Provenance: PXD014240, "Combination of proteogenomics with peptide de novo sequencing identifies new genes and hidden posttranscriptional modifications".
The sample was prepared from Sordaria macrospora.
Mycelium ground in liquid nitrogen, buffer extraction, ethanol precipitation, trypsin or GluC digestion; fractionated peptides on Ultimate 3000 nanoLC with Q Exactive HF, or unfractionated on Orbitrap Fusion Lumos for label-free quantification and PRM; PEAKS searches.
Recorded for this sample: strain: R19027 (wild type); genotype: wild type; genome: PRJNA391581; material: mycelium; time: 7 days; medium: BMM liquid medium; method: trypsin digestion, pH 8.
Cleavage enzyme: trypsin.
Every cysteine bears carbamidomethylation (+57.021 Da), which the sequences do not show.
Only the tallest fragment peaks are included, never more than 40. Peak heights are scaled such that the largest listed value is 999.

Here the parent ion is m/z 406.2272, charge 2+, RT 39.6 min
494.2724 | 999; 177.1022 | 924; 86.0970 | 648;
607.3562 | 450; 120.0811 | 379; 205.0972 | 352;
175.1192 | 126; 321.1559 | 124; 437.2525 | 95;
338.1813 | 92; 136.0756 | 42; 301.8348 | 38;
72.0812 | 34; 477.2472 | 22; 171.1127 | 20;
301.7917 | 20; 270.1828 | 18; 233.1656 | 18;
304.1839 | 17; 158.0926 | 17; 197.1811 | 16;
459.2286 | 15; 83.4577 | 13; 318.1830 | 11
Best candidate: GFLGVYR (high, 99%)
PTMs: none | Calculated mass: 810.4388 Da | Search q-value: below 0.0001 | Species: Sordaria macrospora | Measured neutral mass: 810.440 Da
Explained peaks:
72.08  imm. V
86.10  imm. L/I
120.08  imm. F
136.08  imm. Y
158.09  y1-NH3
171.11  int LG
175.12  y1
177.10  a2
205.10  b2
270.18  int LGV
304.18  y5++
318.18  b3
321.16  y2-NH3
338.18  y2
437.25  y3
477.25  y4-NH3
494.27  y4
607.36  y5